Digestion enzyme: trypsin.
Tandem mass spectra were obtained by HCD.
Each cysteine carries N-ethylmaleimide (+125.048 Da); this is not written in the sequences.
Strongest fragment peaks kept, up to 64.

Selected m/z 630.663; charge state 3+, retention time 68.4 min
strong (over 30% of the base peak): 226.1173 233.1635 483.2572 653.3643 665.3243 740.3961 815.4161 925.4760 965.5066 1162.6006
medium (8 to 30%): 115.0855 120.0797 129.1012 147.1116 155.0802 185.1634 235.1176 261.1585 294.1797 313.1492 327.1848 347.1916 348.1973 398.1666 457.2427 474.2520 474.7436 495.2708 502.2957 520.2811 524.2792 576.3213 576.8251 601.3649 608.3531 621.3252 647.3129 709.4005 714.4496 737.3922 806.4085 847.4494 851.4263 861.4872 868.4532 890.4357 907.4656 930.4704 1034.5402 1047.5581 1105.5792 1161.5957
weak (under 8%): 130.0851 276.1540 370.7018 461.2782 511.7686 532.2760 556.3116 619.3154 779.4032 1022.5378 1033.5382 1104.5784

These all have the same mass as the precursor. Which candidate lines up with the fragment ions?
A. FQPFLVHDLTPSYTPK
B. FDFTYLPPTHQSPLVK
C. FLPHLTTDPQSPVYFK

C; FLPHLTTDPQSPVYFK. How many b and y ions match? 1 for A, 1 for B and 20 for C.

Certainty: firm, 99%
Ions assigned: 925.4760: b8 | 740.3961: y6 | 483.2572: y8^2 | 665.3243: internal-PHLTTD | 653.3643: y5 | 233.1635: a2 | 965.5066: y8 | 226.1173: internal-PQ | 815.4161: y14^2 | 120.0797: imm F | 474.7436: y8-NH3^2 | 235.1176: internal-PH | 457.2427: y3 | 868.4532: y7 | 147.1116: y1 | 261.1585: b2 | 474.2520: y8-H2O^2 | 851.4263: y7-NH3 | 327.1848: y5^2 | 907.4656: b8-H2O | 608.3531: b5 | 294.1797: y2 | 806.4085: y14-H2O^2 | 129.1012: y1-H2O | 709.4005: b6 | 313.1492: internal-PQS | 495.2708: b4 | 370.7018: y6^2 | 130.0851: y1-NH3 | 1022.5378: b9 | 556.3116: y4 | 511.7686: b9^2 | 619.3154: b11^2
Likely co-fragmented peptide: VANTHTLPPDQLVDLVR, 3+, precursor 630.01. Ions: 502.2957: y4 | 601.3649: y5 | 714.4496: y6 | 737.3922: b7